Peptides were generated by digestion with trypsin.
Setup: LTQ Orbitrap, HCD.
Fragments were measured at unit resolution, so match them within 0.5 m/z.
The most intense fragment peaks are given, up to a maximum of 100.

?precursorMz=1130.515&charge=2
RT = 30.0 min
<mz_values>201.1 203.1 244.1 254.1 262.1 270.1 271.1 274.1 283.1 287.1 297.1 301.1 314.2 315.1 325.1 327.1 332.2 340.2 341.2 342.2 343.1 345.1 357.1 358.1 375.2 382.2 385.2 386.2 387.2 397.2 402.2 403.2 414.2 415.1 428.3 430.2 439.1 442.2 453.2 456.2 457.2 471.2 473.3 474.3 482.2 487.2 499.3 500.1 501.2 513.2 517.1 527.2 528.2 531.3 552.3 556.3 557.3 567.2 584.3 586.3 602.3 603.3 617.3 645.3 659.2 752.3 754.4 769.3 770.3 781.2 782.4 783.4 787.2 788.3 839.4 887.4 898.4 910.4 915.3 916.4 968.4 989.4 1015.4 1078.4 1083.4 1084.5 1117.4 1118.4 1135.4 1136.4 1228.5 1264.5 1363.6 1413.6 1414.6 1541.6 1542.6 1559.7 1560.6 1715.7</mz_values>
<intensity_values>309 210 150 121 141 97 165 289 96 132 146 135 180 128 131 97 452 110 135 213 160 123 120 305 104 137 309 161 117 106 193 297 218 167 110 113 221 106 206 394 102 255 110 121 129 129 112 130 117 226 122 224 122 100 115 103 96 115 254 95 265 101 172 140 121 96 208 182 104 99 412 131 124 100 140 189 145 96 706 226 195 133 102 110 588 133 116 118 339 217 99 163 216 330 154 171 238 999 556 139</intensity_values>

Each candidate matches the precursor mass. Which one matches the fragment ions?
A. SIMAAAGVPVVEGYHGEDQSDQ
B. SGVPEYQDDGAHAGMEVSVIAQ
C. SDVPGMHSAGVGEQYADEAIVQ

SIMAAAGVPVVEGYHGEDQSDQ, candidate A.

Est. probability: 0.99
Assignments: 1559.7 = y14+, 915.3 = y8+, 1560.6 = y14+ isotope, 332.2 = b3+, 456.2 = b5-H2O+, 1135.4 = y10+, 385.2 = b4-H2O+, 201.1 = b2+, 403.2 = b4+, 602.3 = b7+, 584.3 = b7-H2O+, 1542.6 = y14-NH3+, 916.4 = y8+ isotope, 527.2 = b6-H2O+, 1136.4 = y10+ isotope, 1363.6 = y12+, 314.2 = b3-H2O+, 1541.6 = y14-H2O+, 1264.5 = y11+, 244.1 = y2-H2O+, 262.1 = y2+, 1715.7 = y16+, 474.3 = b5+, 1118.4 = y10-NH3+, 1117.4 = y10-H2O+, 1078.4 = y9+, 375.2 = a4+, 457.2 = b5-H2O+ isotope, 603.3 = b7+ isotope